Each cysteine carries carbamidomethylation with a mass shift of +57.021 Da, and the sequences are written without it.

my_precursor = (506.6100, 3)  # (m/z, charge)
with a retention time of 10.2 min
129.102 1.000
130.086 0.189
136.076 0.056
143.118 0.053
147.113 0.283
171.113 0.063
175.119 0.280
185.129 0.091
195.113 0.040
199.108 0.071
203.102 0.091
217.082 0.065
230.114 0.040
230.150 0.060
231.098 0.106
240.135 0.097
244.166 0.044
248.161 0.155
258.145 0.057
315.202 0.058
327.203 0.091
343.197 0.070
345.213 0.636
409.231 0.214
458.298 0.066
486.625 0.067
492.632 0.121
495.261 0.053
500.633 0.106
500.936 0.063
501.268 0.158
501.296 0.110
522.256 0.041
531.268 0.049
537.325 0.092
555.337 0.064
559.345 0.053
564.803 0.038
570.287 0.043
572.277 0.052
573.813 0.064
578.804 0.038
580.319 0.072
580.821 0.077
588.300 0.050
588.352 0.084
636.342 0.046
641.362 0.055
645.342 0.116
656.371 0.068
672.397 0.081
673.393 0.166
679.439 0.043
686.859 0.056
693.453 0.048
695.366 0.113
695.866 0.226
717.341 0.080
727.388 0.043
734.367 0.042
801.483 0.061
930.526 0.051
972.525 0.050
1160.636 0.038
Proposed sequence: KTETQEKNTLPTK (confidence 99%)
Modifications: none
Chemical formula: C64H112N18O24
Monoisotopic mass: 1516.8097 Da
Error: -1.0 ppm
Cleavages seen: 11 of 12
Source protein: Thymosin beta-10 (TMSB10, P63313)
Residues: 20-32
Residues whose order the peaks leave open: T4-Q5
Marked peaks: 129.102 (y1-H2O); 345.213 (y3); 147.113 (y1); 130.086 (y1-NH3); 673.393 (y6); 248.161 (y2); 695.366 (y12²⁺); 327.203 (y3-H2O); 717.341 (b6); 580.821 (y10²⁺+i); 580.319 (y10²⁺); 458.298 (y4); 500.936 (precursor-NH3³⁺); 801.483 (y7); 230.150 (b2); 559.345 (y5); 930.526 (y8); 588.300 (b5); 570.287 (b5-H2O); 522.256 (b9-NH3²⁺)

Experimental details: Organism of origin: Homo sapiens. Sample conditions: clinical group: histologically normal; time: adult; material: natural killer cells; extract: basic reversed-phase peptide fractionation; method: basic reversed-phase fractionation, LTQ Orbitrap Elite; fraction: 03. The protease used was trypsin. Fragmentation: HCD.